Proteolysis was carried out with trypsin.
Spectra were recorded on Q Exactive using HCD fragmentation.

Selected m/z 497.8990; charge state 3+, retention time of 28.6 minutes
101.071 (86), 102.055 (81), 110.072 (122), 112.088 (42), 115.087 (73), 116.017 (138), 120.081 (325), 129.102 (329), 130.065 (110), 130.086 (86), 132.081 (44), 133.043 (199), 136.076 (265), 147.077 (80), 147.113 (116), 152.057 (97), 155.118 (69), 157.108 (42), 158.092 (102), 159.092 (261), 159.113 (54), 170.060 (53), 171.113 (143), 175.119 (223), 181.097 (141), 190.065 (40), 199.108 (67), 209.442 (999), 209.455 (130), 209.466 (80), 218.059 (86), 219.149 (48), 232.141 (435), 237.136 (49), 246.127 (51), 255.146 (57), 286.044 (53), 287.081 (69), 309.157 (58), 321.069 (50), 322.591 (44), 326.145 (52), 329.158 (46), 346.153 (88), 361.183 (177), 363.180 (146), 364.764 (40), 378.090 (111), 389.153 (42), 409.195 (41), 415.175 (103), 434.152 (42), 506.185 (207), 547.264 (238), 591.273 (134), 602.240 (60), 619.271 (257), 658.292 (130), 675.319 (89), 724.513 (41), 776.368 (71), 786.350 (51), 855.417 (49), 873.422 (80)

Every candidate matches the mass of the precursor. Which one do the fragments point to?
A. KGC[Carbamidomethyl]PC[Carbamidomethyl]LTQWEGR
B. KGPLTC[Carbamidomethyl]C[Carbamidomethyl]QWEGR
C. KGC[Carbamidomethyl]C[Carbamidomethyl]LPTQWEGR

Answer: C, KGC[Carbamidomethyl]C[Carbamidomethyl]LPTQWEGR.

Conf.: 99%
Explained peaks: 101.071: imm(Q); 102.055: imm(E); 112.088: imm(R-NH3); 133.043: imm(C(cam)); 157.108: y1-H2O; 158.092: y1-NH3; 159.092: imm(W); 175.119: y1; 181.097: y3 2+; 232.141: y2; 329.158: y5-H2O 2+; 346.153: b3; 361.183: y3; 378.090: internal GC[Carbamidomethyl]C[Carbamidomethyl]; 434.152: internal C[Carbamidomethyl]C[Carbamidomethyl]L; 506.185: b4; 547.264: y4; 591.273: a5; 602.240: b5-NH3; 619.271: b5; 658.292: y5-NH3; 675.319: y5; 776.368: y6; 855.417: y7-H2O; 873.422: y7